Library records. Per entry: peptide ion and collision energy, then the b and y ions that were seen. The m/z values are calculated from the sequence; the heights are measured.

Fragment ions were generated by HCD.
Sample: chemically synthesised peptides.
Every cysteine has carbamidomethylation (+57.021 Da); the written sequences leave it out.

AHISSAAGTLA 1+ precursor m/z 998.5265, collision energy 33
209.103/999 = b2;
322.187/689 = b3;
409.219/180 = b4;
496.251/110 = b5;
567.289/260 = b6;
638.326/200 = b7;
695.347/130 = b8;
796.395/140 = b9;
909.479/60 = b10;
927.489/50 = y10

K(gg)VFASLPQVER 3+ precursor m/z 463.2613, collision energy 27
175.119/50 = y1;
304.162/40 = y2;
314.674/999 = y5++;
324.179/10 = b5++;
342.214/30 = b2;
371.216/20 = y6++;
403.230/180 = y3;
489.282/30 = b3;
531.289/240 = y4;
560.319/50 = b4;
628.341/959 = y5;
647.351/350 = b5;
760.435/210 = b6;
828.457/20 = y7

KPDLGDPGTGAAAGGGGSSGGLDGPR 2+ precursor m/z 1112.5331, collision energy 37
175.119/90 = y1;
226.155/110 = b2;
272.172/10 = y2;
329.193/999 = y3;
341.182/80 = b3;
444.220/20 = y4;
454.266/60 = b4;
511.287/50 = b5;
614.326/20 = y6;
626.314/440 = b6;
671.347/30 = y7;
758.379/30 = y8;
780.389/20 = b8;
799.880/50 = y20++;
845.411/20 = y9;
881.436/20 = b9;
902.433/30 = y10;
959.454/40 = y11;
1009.495/10 = b11;
1016.476/70 = y12;
1048.486/10 = y25++;
1073.497/140 = y13;
1080.532/10 = b12;
1144.534/110 = y14;
1151.569/10 = b13;
1215.571/90 = y15;
1286.608/30 = y16;
1343.630/100 = y17;
1444.677/30 = y18;
1501.699/40 = y19;
1598.752/440 = y20;
1713.779/10 = y21;
1770.800/20 = y22;
1883.884/20 = y23

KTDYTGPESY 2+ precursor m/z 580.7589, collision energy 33
182.081/999 = y1;
230.150/30 = b2;
269.113/739 = y2;
345.177/70 = b3;
382.185/20 = b7++;
398.156/10 = y3;
446.706/20 = b8++;
490.222/60 = b9++;
495.209/90 = y4;
508.240/100 = b4;
552.230/90 = y5;
609.288/150 = b5;
653.278/20 = y6;
666.309/549 = b6;
763.362/60 = b7;
892.405/619 = b8;
979.437/250 = b9

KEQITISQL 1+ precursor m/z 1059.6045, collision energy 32
386.203/549 = b3;
499.287/709 = b4;
600.335/619 = b5;
713.419/999 = b6;
800.451/380 = b7;
928.510/280 = b8